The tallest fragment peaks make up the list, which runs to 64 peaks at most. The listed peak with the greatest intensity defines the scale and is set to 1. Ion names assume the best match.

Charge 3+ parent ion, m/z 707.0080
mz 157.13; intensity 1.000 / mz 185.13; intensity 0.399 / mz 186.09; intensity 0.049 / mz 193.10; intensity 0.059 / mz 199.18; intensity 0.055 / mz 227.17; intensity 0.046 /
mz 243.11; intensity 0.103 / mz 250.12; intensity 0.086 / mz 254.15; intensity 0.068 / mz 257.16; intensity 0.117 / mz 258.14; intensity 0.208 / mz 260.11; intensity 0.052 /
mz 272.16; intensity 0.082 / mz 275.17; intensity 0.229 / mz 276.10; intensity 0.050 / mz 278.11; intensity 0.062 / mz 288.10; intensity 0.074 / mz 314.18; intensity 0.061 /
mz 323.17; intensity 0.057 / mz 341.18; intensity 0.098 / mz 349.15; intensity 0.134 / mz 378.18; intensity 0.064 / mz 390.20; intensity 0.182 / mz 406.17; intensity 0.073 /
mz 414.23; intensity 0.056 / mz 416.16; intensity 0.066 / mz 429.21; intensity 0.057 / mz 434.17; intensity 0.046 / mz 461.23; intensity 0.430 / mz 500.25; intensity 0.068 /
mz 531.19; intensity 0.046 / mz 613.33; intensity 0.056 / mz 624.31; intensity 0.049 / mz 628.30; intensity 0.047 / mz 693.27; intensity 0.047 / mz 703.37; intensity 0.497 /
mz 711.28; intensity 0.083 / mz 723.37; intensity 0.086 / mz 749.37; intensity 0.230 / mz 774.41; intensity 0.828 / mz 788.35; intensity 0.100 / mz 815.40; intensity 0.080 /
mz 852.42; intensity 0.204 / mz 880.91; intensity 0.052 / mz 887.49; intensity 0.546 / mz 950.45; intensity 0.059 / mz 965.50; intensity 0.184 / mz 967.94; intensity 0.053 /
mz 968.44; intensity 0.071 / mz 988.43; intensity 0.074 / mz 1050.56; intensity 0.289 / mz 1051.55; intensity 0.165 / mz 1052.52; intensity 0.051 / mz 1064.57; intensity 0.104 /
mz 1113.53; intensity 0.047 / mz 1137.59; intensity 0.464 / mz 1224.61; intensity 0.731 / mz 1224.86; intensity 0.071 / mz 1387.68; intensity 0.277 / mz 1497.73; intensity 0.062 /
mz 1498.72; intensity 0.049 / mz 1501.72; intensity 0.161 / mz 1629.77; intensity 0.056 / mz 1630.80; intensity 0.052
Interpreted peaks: 275.17 -> y2, 390.20 -> y3, 461.23 -> y4, 703.37 -> y5, 774.41 -> y6, 887.49 -> y7, 1050.56 -> y8, 1137.59 -> y9, 1224.61 -> y10, 1387.68 -> y11, 1501.72 -> y12, 1629.77 -> y14, 815.40 -> y14²⁺, 880.91 -> y15²⁺, 967.94 -> y17²⁺, 185.13 -> b2, 272.16 -> b3, 257.16 -> y2-H2O, 258.14 -> y2-NH3, 254.15 -> b3-H2O, 341.18 -> b4-H2O, 157.13 -> a2, 186.09 -> int AN, 243.11 -> int GAN, 250.12 -> int NY-CO, 260.11 -> int MGA, 276.10 -> int SMG, 278.11 -> int NY, 349.15 -> int ANY, 406.17 -> int GANY, 429.21 -> int K[GG]AD, 500.25 -> int AK[GG]AD, 968.44 -> y17²⁺ iso1
Rank 1: ALSSMGANYSSYLAK[GG]ADQK
P(correct): 99%
Modified residues: a diglycine remnant of ubiquitin on K15 | Elemental formula: C90H143N25O32S | Mass error: -1.4 ppm | Source protein: Troponin T, fast skeletal muscle (Tnnt3, Q9QZ47) | Taxon: Mus musculus | Observed mass: 2118.002 Da

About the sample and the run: Species sampled: Mus musculus. Conditions of this sample: material: tibialis anterior muscle (pooled); extract: diGly (K-ε-GG) ubiquitin remnant peptide enrichment. Digestion of the proteins employed trypsin. The mass spectrometer used was Orbitrap Fusion Lumos, with HCD as the fragmentation method.